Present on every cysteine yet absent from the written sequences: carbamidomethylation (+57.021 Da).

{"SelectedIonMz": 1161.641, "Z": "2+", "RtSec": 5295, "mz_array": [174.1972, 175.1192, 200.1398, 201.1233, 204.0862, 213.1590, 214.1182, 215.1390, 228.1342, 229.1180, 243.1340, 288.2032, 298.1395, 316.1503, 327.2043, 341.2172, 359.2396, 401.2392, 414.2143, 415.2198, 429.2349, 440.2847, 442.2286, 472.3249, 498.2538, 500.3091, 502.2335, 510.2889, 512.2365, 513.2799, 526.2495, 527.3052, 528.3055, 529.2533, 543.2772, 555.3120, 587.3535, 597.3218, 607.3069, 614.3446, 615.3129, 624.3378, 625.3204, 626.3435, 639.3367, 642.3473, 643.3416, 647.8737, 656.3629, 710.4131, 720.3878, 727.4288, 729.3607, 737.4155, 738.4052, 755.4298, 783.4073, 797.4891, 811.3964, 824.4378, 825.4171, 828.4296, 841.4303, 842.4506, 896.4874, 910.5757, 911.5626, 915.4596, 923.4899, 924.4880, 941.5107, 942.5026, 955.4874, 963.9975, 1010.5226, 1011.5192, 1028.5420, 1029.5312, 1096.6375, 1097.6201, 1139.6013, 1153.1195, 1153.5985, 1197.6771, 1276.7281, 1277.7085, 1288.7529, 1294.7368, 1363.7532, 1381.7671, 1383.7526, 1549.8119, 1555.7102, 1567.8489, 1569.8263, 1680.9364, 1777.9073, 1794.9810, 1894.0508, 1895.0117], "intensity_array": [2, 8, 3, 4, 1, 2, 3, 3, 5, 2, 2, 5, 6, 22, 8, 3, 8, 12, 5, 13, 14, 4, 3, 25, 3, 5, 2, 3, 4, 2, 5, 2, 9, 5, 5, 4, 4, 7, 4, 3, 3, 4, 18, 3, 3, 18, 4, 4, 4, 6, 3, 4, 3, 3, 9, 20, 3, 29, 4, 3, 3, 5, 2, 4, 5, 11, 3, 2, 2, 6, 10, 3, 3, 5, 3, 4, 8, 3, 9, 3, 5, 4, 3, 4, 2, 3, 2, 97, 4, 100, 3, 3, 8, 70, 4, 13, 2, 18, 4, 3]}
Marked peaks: 175.1192 -> y1, 288.2032 -> y2, 359.2396 -> y3, 472.3249 -> y4, 587.3535 -> y5, 797.4891 -> y7, 910.5757 -> y8, 1096.6375 -> y10, 1197.6771 -> y11, 1294.7368 -> y12, 647.8737 -> y12^2+, 1381.7671 -> y13, 1567.8489 -> y14, 1680.9364 -> y15, 1794.9810 -> y16, 1894.0508 -> y17, 201.1233 -> b2, 316.1503 -> b3, 429.2349 -> b4, 528.3055 -> b5, 642.3473 -> b6, 755.4298 -> b7, 941.5107 -> b8, 1028.5420 -> b9, 1276.7281 -> y12-18, 1277.7085 -> y12-17, 1363.7532 -> y13-18, 298.1395 -> b3-18, 510.2889 -> b5-18, 624.3378 -> b6-18, 625.3204 -> b6-17, 737.4155 -> b7-18, 738.4052 -> b7-17, 924.4880 -> b8-17, 1010.5226 -> b9-18, 1011.5192 -> b9-17, 401.2392 -> a4, 500.3091 -> a5, 1153.1195 -> prec-17^2+, 200.1398 -> NL-28 internal, 213.1590 -> IV internal, 214.1182 -> VN internal, 215.1390 -> EL-28 internal, 228.1342 -> NL internal, 229.1180 -> DI internal, 243.1340 -> EL internal, 327.2043 -> IVN internal, 414.2143 -> NLW internal, 415.2198 -> SDIV internal, 440.2847 -> IVNL internal, 442.2286 -> DIVN internal, 498.2538 -> PTGEL internal, 513.2799 -> VNLW internal
Top candidate: LSDIVNLWSPTGELPLDLALR
Posterior probability: 99%
PTMs: none | Cleavages seen: 17 of 20 | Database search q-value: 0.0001 | Source protein: BTB domain-containing protein (PSYICH_LOCUS1087, A0A9P0G7F1) | Location: 244-264 | Residues the ladder does not order: L1-S2, G12-E13, P15-L16

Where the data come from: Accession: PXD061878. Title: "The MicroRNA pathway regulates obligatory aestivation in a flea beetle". Sample species: Psylliodes chrysocephalus. Conditions of this sample: material: whole body, adult females (pool of 4). Digestion of the proteins employed trypsin. Recorded with HCD fragmentation (instrument: Q Exactive).